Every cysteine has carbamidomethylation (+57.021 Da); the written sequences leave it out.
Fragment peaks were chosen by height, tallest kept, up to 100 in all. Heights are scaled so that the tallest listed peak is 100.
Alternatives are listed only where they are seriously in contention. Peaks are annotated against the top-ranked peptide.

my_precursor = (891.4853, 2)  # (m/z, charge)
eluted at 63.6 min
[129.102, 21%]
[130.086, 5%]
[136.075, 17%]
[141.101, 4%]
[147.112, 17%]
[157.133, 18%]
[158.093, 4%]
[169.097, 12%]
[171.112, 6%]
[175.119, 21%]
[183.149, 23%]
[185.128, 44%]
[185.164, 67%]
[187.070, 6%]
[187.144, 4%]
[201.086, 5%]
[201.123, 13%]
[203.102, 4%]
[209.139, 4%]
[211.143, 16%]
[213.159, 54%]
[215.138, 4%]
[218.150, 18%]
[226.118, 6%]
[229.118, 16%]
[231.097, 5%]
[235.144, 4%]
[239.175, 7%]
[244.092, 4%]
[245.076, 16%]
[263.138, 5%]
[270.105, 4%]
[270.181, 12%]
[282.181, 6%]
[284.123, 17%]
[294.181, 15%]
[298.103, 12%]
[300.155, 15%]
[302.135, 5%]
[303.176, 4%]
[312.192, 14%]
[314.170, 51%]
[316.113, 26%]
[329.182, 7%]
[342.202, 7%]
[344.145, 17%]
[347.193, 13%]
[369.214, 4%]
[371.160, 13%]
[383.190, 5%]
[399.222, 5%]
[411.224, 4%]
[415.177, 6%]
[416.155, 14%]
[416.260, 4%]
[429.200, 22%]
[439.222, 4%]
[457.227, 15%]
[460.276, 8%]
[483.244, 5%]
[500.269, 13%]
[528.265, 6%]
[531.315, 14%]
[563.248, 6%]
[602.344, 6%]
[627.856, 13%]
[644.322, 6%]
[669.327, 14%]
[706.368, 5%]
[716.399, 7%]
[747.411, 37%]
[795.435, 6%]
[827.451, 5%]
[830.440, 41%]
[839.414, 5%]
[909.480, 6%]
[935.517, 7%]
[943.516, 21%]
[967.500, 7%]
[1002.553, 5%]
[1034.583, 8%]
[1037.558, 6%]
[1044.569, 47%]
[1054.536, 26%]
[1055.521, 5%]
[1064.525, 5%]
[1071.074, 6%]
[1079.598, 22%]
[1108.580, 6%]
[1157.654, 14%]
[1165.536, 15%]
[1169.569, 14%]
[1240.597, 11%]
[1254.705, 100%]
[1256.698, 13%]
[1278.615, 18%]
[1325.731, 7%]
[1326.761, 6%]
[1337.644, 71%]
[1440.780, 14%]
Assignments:
147.112 → y1
218.150 → y2
347.193 → y3
460.276 → y4
531.315 → y5
602.344 → y6
716.399 → y7
830.440 → y8
943.516 → y9
1044.569 → y10
1157.654 → y11
1254.705 → y12
627.856 → y12^2
1325.731 → y13
1440.780 → y14
213.159 → b2
342.202 → b3
457.227 → b4
528.265 → b5
129.102 → y1-18
130.086 → y1-17
201.123 → y2-17
329.182 → y3-18
439.222 → b4-18
185.164 → a2
500.269 → a5
282.181 → API internal
284.123 → DAP internal
294.181 → PIT-18 internal
298.103 → EDA-18 internal
312.192 → PIT internal
314.170 → ALE internal
316.113 → EDA internal
344.145 → VED internal
First choice: LVEDAPITINNAALEAK
Est. probability: 99%
Molecular formula: C78H132N20O27; Error: -0.6 ppm; Explained intensity: 49%; Backbone bonds with an ion: 15 of 16; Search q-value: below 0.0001; Source protein: Arsenite methyltransferase (PANT1444_LOCUS4849, A0A7S0HEK3); Residues: 241-257; Organism: Phaeocystis antarctica

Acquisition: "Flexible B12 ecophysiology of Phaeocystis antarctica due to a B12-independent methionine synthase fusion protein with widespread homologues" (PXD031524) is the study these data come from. The biological source of the sample is Phaeocystis antarctica. Protease: trypsin. MS/MS acquired on Q Exactive.